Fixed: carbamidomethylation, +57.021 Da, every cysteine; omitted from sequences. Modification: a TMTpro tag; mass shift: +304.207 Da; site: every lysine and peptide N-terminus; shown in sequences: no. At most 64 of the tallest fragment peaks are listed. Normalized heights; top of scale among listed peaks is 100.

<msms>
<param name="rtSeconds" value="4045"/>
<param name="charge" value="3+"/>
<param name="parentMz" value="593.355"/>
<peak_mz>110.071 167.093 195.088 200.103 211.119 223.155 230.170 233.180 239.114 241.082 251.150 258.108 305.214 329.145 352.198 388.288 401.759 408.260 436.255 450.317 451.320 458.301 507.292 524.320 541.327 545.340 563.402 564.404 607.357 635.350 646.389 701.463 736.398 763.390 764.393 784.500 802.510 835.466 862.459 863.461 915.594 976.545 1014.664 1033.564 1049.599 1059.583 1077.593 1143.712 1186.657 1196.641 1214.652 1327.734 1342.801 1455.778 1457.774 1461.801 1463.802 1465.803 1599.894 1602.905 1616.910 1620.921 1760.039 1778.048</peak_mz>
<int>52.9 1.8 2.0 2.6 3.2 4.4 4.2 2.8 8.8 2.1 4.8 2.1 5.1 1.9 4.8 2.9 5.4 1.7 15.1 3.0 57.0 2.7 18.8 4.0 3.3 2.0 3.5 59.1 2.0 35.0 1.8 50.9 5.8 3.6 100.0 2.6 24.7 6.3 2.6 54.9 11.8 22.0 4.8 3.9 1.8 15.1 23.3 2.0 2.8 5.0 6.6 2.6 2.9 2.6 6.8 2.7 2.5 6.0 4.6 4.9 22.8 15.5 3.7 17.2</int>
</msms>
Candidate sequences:
1. MAQEVLTHLK, very high
Elemental formula: C67[13C]14H138N16[15N]4O21S
Explained intensity: 85%
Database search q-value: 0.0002
Protein: Exportin-1 (Xpo1, Q80U96)
Measured neutral mass: 1777.043 Da
Order taken from the database: none
Identified fragments:
110.071: imm H
200.103: internal AQ
211.119: internal TH-CO
223.155: internal HL-CO
239.114: internal TH
251.150: internal HL
258.108: internal QE
305.214: whole tag
329.145: internal AQE
352.198: internal LTH
401.759: y4²⁺
408.260: a1
436.255: b1
451.320: y1
458.301: y5²⁺
507.292: b2
564.404: y2
607.357: a3
635.350: b3
701.463: y3
736.398: a4
764.393: b4
784.500: y4-H2O
802.510: y4
835.466: a5
863.461: b5
915.594: y5
976.545: b6
1014.664: y6
1049.599: a7
1059.583: b7-H2O
1077.593: b7
1143.712: y7
1186.657: a8
1196.641: b8-H2O
1214.652: b8
1327.734: b9
1342.801: y9
1778.048: prec

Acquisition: The material is from Rattus norvegicus. Experimental condition: material: hippocampus; time: aged (70 weeks old at start); tmt mix: ethanol gavage and water gavage rats; fraction: 11. Digested with trypsin. Spectra were acquired on Q Exactive HF.